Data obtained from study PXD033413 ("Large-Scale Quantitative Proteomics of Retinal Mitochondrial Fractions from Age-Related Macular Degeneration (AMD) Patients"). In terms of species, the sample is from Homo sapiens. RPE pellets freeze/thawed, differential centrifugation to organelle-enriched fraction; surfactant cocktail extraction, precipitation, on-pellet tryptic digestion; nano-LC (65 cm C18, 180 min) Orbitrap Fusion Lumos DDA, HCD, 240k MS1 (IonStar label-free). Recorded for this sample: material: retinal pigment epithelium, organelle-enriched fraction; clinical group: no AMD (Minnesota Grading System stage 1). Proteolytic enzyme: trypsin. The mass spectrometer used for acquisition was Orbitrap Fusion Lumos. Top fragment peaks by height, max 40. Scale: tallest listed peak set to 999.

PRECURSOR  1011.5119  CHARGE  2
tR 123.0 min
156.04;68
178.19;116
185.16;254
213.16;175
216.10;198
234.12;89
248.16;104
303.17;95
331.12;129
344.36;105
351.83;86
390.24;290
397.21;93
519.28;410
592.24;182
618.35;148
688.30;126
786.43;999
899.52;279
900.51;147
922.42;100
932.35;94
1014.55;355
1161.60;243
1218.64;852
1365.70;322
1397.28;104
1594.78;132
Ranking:
* LVSQDNFGFDLPAVEAATK (prob. 0.99)
Molecular formula: C91H140N22O30; Monoisotopic mass: 2021.0106 Da; Error: -0.7 ppm; Cleavages seen: 11 of 18; Protein's organism: Homo sapiens; Observed mass: 2021.009 Da; Order not fixed by the main ion series: L1-V2, S3-Q4, D5-N6, G8-F9, P12-A13, T18-K19
Identified fragments:
185.16 a2
213.16 b2
216.10 int. SQ
248.16 y2
331.12 int. SQD
390.24 y4
397.21 int. DLPA
519.28 y5
618.35 y6
786.43 y8
899.52 y9
1014.55 y10
1218.64 y12
1365.70 y13
1594.78 y15